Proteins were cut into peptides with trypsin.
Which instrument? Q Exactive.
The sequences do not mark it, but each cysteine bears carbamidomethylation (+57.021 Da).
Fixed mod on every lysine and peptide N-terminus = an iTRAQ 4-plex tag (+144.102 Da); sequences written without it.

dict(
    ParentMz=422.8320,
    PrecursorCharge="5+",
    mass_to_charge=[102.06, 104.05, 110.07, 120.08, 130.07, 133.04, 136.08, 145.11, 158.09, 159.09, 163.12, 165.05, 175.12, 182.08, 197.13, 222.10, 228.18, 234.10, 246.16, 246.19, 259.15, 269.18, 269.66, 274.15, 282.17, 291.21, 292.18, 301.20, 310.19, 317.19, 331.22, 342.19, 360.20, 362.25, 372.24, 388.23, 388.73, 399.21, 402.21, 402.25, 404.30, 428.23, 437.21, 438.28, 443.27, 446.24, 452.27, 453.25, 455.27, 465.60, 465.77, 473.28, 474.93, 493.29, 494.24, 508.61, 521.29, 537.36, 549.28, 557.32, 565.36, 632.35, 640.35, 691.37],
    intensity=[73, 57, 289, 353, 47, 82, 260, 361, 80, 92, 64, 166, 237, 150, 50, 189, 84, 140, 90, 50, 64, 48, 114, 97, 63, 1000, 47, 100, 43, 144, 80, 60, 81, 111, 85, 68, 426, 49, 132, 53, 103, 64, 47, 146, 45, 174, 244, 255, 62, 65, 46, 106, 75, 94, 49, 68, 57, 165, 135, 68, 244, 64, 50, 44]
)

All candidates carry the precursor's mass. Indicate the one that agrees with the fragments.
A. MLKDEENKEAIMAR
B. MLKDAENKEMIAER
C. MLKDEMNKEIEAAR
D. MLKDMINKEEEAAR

C: MLKDEMNKEIEAAR.

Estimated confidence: 99%
Annotation:
mz,ion
102.06,imm E
104.05,imm M
145.11,tag ion
158.09,y1-NH3
175.12,y1
246.16,y2
317.19,y3
331.22,b3++
388.73,b4++
428.23,y4-H2O
446.24,y4
453.25,b5++
474.93,b8+++